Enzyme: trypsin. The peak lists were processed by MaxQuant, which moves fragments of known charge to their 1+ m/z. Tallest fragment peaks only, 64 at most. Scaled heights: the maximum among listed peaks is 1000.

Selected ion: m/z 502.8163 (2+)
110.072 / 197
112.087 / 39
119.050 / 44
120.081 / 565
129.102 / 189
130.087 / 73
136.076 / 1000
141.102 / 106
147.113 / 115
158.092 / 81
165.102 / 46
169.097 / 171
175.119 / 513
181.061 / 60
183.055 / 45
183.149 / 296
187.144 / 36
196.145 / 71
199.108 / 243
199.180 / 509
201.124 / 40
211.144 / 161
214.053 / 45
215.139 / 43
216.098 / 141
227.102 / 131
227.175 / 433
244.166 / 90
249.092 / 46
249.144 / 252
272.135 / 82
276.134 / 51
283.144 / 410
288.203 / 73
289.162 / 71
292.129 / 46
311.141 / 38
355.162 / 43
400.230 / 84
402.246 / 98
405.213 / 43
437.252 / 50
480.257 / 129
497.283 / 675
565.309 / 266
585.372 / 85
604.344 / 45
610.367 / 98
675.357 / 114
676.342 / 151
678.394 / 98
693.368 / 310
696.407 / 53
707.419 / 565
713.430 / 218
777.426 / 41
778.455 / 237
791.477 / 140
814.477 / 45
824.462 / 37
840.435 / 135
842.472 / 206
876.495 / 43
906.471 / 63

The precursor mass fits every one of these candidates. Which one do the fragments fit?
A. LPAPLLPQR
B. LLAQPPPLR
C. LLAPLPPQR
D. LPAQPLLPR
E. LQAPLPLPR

LLAPLPPQR, listed as C.

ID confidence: high, 99%
Fragment matches:
112.087	Imm-R-NH3
158.092	y_1-NH3
175.119	y_1
199.180	a_2
227.175	b_2
249.144	y_4++
400.230	y_3
480.257	y_4-NH3
497.283	y_4
610.367	y_5
707.419	y_6
778.455	y_7